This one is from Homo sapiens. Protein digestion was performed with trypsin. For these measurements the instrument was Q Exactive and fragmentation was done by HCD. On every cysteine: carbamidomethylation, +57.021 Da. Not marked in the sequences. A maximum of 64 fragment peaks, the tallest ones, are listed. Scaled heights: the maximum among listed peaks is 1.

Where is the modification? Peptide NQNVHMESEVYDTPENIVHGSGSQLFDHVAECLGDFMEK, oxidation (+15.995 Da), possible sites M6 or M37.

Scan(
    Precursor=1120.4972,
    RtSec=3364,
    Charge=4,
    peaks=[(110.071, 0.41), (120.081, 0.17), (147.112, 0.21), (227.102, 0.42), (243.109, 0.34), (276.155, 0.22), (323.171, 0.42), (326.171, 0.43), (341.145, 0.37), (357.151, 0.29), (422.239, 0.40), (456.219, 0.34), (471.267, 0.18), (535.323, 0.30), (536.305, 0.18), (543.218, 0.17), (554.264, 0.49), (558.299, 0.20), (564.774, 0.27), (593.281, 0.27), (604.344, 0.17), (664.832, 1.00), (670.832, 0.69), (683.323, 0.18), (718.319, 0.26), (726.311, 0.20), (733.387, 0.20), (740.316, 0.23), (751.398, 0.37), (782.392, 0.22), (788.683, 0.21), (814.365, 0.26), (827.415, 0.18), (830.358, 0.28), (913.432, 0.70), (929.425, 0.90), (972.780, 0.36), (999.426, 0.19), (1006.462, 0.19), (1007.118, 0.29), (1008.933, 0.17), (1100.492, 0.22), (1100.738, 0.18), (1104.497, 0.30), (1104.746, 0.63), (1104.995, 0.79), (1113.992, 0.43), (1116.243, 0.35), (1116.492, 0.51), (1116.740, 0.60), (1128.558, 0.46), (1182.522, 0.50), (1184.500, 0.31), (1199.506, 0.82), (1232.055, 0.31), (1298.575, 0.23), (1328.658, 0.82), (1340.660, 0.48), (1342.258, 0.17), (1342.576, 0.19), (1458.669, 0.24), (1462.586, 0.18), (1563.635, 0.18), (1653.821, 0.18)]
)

It is on M6, making the peptide NQNVHM(+15.99)ESEVYDTPENIVHGSGSQLFDHVAECLGDFMEK. y4 at 554.264, y20^2+ at 1113.992 and y10 at 1199.506: consistent with M6, not with M37.

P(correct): 99%
Fragment matches: y1 (147.112) | y2 (276.155) | y4 (554.264) | y6 (726.311) | y8 (999.426) | y10 (1199.506) | y11 (1298.575) | y12^2+ (718.319) | y20^2+ (1113.992) | y21^2+ (1182.522) | y21^3+ (788.683) | y22^2+ (1232.055) | y26^2+ (1458.669) | y26^3+ (972.780) | y27^3+ (1006.462) | b2 (243.109) | b3 (357.151) | b4 (456.219) | b5 (593.281) | b6 (740.316) | b9^2+ (543.218) | b10 (1184.500) | b12 (1462.586) | b13 (1563.635) | b17^2+ (1008.933) | y20-18^2+ (1104.995) | p-64^4+ (1104.497) | p-17^4+ (1116.243) | int. PE (227.102) | int. PEN (341.145) | imm(H) (110.071) | imm(F) (120.081) | p-64^4+ isotope (1104.746) | p-17^4+ isotope (1116.492) | p-17^4+ 2nd isotope (1116.740)